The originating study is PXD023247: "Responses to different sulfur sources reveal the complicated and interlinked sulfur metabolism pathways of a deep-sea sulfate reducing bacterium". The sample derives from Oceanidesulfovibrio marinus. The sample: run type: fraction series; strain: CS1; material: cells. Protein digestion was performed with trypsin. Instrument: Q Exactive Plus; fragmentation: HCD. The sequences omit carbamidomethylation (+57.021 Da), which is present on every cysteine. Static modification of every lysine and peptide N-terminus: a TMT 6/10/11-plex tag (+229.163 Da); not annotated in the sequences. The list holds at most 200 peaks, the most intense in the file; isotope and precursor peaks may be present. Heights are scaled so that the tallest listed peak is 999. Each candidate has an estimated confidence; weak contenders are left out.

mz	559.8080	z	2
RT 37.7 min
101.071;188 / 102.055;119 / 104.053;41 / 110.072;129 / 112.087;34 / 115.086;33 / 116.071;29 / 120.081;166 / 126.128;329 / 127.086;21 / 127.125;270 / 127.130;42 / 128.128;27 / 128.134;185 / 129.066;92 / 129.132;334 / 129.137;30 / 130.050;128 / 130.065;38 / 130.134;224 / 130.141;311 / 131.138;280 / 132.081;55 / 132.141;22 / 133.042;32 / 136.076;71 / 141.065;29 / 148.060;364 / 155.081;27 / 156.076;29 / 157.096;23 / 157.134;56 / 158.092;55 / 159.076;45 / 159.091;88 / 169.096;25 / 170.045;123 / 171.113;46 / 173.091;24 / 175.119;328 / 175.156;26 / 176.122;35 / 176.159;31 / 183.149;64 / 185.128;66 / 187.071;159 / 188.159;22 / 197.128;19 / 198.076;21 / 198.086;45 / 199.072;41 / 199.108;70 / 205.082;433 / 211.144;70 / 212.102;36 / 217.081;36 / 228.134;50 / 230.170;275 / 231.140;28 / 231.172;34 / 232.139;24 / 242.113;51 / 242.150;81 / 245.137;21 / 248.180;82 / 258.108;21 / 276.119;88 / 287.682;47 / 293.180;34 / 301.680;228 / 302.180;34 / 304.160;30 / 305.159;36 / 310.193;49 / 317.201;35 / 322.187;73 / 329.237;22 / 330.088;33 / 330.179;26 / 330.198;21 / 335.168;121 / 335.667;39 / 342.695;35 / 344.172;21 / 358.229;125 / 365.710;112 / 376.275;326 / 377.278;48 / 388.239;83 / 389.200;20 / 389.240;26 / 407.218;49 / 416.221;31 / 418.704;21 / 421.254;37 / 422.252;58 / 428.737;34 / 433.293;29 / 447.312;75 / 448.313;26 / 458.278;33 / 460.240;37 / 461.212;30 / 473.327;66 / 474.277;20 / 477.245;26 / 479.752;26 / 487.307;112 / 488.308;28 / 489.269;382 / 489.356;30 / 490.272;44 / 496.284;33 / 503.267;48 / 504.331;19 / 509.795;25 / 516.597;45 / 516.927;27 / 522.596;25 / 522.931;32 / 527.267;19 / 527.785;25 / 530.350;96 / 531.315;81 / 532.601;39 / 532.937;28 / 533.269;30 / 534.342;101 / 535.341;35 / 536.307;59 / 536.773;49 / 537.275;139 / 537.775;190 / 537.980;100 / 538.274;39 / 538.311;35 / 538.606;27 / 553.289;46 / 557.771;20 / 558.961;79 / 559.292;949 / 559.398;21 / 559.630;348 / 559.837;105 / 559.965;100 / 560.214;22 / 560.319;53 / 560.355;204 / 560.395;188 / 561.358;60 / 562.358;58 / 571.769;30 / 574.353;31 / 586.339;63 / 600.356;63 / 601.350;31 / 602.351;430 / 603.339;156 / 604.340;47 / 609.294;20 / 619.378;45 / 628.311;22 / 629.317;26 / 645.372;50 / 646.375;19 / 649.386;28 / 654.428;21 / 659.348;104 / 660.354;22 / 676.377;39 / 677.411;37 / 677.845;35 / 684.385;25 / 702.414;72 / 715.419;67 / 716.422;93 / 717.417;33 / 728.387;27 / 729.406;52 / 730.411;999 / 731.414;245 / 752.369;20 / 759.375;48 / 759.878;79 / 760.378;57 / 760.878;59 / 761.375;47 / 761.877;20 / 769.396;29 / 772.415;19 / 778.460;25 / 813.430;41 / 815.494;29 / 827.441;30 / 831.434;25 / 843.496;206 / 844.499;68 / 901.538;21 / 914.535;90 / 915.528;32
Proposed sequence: QMLQLAGE (secure, 99%)
Modified residues: only the fixed ones
Molecular formula: C45[13C]4H84N11[15N]O15S
Calculated monoisotopic mass: 1117.6004 Da
Explained intensity: 40%
Bond coverage: 7 of 7
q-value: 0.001
Source protein: HTH merR-type domain-containing protein (DQK91_03845, A0A6P1ZL34)
Residues: 449-456
Species: Oceanidesulfovibrio marinus
Order taken from the database: none
Matched peaks:
ion	m/z
imm Q	101.07
imm E	102.06
imm M	104.05
tag reporter	126.13
tag reporter	127.13
tag reporter	127.13
tag reporter	128.13
tag reporter	128.13
tag reporter	129.13
tag reporter	129.14
y1-H2O	130.05
tag reporter	130.13
tag reporter	130.14
tag reporter	131.14
tag reporter M+1	132.14
y1	148.06
y2-H2O	187.07
y2	205.08
whole tag	230.17
whole tag M+1	231.17
LAG internal	242.15
y3-H2O	258.11
y3	276.12
b1	358.23
y4	389.20
b2	489.27
b2 M+1	490.27
a3	574.35
b3	602.35
a4	702.41
b4	730.41
b4 M+1	731.41
b5	843.50
b5 M+1	844.50
b6	914.54